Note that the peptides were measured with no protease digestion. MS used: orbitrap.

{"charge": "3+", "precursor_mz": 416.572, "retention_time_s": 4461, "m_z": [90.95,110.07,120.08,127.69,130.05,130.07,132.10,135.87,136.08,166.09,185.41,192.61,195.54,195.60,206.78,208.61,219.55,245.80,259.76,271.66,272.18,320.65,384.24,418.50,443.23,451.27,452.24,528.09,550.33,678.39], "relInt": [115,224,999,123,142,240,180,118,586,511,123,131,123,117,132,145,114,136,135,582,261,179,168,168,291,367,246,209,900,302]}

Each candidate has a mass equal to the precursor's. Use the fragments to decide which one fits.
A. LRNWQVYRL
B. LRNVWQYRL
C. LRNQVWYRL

A. Matched b and y ions: 5 for A, 3 for B and 3 for C.

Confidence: 99%
Marked peaks: 132.10 [y1]; 136.08 [immonium Y]; 384.24 [b3]; 451.27 [y3]; 550.33 [y4]; 678.39 [y5]